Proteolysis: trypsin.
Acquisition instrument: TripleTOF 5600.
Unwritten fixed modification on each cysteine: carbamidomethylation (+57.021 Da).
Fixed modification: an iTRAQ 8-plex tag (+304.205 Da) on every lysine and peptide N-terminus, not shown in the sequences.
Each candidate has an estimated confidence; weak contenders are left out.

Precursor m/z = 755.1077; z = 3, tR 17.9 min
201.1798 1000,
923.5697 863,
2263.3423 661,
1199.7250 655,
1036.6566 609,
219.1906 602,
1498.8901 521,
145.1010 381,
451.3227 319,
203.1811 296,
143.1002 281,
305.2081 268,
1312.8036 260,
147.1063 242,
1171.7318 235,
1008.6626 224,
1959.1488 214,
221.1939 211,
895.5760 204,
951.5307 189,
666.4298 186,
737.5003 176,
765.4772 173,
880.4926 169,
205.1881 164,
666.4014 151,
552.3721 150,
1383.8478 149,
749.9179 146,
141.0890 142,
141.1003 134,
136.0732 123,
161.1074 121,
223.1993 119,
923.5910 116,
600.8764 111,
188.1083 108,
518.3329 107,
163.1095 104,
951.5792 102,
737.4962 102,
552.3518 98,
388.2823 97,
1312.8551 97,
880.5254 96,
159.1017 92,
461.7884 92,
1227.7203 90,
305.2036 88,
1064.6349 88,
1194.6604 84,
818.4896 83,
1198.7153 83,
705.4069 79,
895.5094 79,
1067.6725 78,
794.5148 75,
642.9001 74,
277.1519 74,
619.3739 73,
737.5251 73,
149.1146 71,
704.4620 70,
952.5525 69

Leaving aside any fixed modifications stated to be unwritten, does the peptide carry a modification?
No modifications to list.

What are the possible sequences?
KGEIYLADVNTK 99%

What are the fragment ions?
| m/z | ion |
|---|---|
| 136.0732 | imm Y |
| 451.3227 | y(1) |
| 552.3721 | y(2) |
| 666.4014 | y(3) |
| 737.5251 | b(1) |
| 765.4772 | y(4) |
| 880.4926 | y(5) |
| 895.5760 | a(3) |
| 923.5697 | b(3) |
| 951.5307 | y(6) |
| 1008.6626 | a(4) |
| 1036.6566 | b(4) |
| 1064.6349 | y(7) |
| 1171.7318 | a(5) |
| 1199.7250 | b(5) |
| 1312.8036 | b(6) |
| 1383.8478 | b(7) |
| 1498.8901 | b(8) |
| 2263.3423 | precursor |

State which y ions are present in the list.
y1, y2, y3, y4, y5, y6 and y7.

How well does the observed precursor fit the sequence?
Calculated m/z 755.1190 implies an error of -15.0 ppm.

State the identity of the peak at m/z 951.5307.
That peak, m/z 951.5307, is y(6): the last 6 residues (ADVNTK), charge 1+.